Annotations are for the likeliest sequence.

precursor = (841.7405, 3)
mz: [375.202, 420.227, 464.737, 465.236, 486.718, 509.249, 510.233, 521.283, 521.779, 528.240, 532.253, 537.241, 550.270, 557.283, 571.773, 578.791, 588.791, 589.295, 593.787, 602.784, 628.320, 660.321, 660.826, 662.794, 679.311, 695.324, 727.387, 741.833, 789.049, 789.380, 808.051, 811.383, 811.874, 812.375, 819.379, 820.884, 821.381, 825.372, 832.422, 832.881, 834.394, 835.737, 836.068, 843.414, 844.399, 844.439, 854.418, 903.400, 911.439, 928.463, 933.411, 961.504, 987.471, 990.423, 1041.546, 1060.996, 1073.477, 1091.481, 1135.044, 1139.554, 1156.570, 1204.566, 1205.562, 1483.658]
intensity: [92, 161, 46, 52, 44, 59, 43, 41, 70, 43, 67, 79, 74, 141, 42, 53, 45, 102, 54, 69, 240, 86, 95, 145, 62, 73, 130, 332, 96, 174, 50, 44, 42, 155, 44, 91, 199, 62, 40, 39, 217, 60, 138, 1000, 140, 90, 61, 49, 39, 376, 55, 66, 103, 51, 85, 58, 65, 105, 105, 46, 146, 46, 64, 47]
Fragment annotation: [(420.227, "y3"), (557.283, "y4"), (628.320, "y5"), (727.387, "y6"), (928.463, "y8"), (464.737, "y8++"), (1041.546, "y9"), (521.283, "y9++"), (1156.570, "y10"), (578.791, "y10++"), (660.321, "y11++"), (854.418, "y15++"), (987.471, "y17++"), (1060.996, "y18++"), (789.049, "y20+++"), (808.051, "y21+++"), (550.270, "b5"), (679.311, "b6"), (903.400, "b8"), (990.423, "b9"), (1091.481, "b10"), (1204.566, "b11"), (602.784, "b11++"), (741.833, "b13++"), (911.439, "y8-NH3"), (1139.554, "y10-NH3"), (532.253, "b5-H2O"), (486.718, "b9-H2O++"), (1073.477, "b10-H2O"), (537.241, "b10-H2O++"), (593.787, "b11-H2O++"), (832.881, "b15-H2O++"), (835.737, "precursor-H2O+++"), (836.068, "precursor-NH3+++"), (465.236, "int STLY"), (660.826, "y11++ isotope"), (789.380, "y20+++ isotope"), (1205.562, "b11 isotope")]
Call: TGPFFEHSSTLYDISNVAHWSK 0.99
Mods: none
Chemical formula: C116H163N29O35
Bonds covered: 17 of 21
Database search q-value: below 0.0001

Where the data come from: Origin (species): Adineta vaga. Recorded for this sample: material: whole animal soluble protein extract. Proteins were digested with trypsin. Acquisition was done on timsTOF Pro.